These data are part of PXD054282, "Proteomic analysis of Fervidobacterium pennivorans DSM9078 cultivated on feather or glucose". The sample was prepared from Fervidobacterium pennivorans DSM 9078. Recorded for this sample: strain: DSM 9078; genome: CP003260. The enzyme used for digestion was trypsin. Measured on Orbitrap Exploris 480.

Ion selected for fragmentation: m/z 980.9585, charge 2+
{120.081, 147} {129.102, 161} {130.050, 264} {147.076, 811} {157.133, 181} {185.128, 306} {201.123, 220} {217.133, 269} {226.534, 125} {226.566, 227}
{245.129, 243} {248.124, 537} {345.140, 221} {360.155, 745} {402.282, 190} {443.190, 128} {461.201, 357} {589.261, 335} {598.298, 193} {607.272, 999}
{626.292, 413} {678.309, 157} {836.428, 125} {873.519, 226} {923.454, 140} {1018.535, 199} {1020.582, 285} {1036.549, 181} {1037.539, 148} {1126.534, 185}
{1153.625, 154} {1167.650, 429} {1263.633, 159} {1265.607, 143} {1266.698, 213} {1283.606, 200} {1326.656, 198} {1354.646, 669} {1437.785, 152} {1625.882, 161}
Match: DLPYHPLSISC(+57.02)APFDTQ [99%]
Theoretical neutral mass: 1959.9037 Da | Precursor mass error: -0.6 ppm | Share of listed intensity explained: 69% | Cleavages seen: 8 of 16 | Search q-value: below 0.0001 | Precursor neutral mass: 1959.902 Da | Specificity: one end was not made by the enzyme
What each peak is: immonium F = 120.081, y1-NH3 = 130.050, y1 = 147.076, a2 = 201.123, int. PF-CO = 217.133, int. PF = 245.129, y2 = 248.124, y3-H2O = 345.140, int. PFD = 360.155, int. PFDT = 461.201, y5-H2O = 589.261, a5 = 598.298, y5 = 607.272, b5 = 626.292, y6 = 678.309, b7 = 836.428, b8 = 923.454, b9-H2O = 1018.535, b9 = 1036.549, b11-H2O = 1265.607, b11 = 1283.606, a12 = 1326.656, b12 = 1354.646